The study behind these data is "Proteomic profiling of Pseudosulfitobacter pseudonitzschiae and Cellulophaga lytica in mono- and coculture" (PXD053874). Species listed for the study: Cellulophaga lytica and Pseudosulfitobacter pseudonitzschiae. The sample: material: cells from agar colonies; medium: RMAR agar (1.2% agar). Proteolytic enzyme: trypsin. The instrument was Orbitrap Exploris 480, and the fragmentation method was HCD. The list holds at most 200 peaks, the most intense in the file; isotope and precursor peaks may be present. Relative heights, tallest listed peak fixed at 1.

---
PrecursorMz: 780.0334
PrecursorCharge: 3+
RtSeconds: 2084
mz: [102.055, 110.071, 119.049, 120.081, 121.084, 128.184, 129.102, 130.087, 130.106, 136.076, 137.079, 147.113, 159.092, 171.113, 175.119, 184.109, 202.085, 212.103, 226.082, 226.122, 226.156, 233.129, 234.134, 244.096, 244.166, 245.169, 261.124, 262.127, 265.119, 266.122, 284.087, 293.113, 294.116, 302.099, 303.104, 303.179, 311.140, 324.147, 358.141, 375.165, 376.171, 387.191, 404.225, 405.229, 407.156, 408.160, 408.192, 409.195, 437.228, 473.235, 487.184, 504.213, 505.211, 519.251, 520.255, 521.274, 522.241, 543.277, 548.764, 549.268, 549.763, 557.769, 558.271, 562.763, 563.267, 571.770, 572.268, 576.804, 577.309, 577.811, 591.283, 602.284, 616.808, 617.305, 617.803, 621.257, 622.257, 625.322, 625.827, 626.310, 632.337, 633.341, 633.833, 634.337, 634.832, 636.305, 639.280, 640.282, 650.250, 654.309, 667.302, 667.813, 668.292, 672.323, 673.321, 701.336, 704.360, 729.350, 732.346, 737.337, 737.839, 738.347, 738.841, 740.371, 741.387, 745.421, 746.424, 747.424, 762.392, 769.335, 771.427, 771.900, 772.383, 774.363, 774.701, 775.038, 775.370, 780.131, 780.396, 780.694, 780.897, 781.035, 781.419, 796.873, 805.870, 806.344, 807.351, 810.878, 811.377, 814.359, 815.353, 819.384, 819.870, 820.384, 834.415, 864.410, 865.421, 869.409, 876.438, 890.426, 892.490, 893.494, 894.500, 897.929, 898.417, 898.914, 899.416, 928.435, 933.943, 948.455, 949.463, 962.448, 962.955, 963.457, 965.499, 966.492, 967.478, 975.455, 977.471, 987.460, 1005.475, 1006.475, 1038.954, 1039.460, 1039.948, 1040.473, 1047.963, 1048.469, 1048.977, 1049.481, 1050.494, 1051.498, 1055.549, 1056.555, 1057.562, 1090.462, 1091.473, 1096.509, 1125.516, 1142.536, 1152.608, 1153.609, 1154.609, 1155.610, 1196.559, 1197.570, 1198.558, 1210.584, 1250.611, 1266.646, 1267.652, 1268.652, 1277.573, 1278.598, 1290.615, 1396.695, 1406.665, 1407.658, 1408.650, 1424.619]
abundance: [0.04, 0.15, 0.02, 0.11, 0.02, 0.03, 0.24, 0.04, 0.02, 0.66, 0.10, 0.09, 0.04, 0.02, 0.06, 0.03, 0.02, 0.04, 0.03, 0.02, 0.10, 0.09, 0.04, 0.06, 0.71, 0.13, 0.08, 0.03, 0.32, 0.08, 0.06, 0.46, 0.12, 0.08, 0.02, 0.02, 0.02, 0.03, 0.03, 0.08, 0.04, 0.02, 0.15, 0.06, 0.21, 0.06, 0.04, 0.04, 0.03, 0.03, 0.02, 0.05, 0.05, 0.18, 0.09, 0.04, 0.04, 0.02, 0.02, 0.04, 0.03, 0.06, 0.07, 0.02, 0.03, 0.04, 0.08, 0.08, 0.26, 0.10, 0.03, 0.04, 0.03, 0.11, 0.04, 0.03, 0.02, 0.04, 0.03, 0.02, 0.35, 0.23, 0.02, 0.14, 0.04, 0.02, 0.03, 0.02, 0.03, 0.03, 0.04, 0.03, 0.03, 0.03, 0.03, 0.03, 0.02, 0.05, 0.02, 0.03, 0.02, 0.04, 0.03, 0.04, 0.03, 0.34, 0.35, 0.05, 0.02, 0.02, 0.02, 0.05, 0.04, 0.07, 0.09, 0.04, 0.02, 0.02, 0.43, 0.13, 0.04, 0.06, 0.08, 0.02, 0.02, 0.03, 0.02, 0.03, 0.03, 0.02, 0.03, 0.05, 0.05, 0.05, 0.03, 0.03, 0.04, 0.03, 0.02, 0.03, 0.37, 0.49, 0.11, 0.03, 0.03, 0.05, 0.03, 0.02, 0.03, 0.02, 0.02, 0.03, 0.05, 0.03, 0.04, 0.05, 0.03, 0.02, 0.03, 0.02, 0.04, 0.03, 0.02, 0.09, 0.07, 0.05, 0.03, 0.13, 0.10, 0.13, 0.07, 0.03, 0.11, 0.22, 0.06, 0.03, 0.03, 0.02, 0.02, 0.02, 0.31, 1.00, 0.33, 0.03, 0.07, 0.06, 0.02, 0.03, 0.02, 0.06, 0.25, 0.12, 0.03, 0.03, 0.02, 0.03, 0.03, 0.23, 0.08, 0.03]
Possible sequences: {"EGDLKEFWHFGQYVENDPK": "confident, 99%"}
Formula: C108H148N26O33 | Calculated mass: 2337.0702 Da | Mass error: +3.5 ppm | Intensity explained: 25% | Bonds covered: 13 of 18 | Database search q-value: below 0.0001 | From protein: 2OG-Fe(II) oxygenase (Celly_2923, F0RC76) | Taxon: Cellulophaga lytica
Peaks accounted for:
* 244.166 = y2
* 136.076 = immonium Y
* 129.102 = y1-H2O
* 110.071 = immonium H
* 245.169 = y2 iso1
* 120.081 = immonium F
* 137.079 = immonium Y iso1
* 226.156 = y2-H2O
* 1039.460 = b17-NH3++
* 774.701 = precursor-NH3+++ iso1
* 147.113 = y1
* 302.099 = b3
* 774.363 = precursor-NH3+++
* 1196.559 = y10
* 284.087 = b3-H2O
* 1197.570 = y10 iso1
* 962.955 = y15++ iso1
* 898.914 = y14++ iso1
* 820.384 = b7 iso1
* 819.384 = b7
* 1005.475 = b8
* 775.038 = precursor-NH3+++ iso2
* 667.302 = y11++
* 571.770 = b9++
* 159.092 = immonium W
* 130.087 = y1-NH3
* 602.284 = y5
* 102.055 = a1
* 672.323 = b6
* 473.235 = y4
* 654.309 = b6-H2O
* 1047.963 = b17++
* 563.267 = b9-H2O++ iso1
* 1006.475 = b8 iso1
* 701.336 = y6
* 963.457 = y15++ iso2
* 899.416 = y14++ iso2
* 962.448 = y15++
* 864.410 = y7
* 898.417 = y14++
* 977.471 = a8
* 673.321 = b6 iso1
* 562.763 = b9-H2O++
* 775.370 = precursor-NH3+++ iso3
* 636.305 = b10-H2O++
* 303.104 = b3 iso1
* 1142.536 = b9
* 130.106 = y1-H2O iso1
* 1038.954 = b17-H2O++
* 1096.509 = b18++
* 1125.516 = b9-NH3
* 543.277 = b5
* 987.460 = b8-H2O
* 121.084 = immonium F iso1
* 975.455 = y8-NH3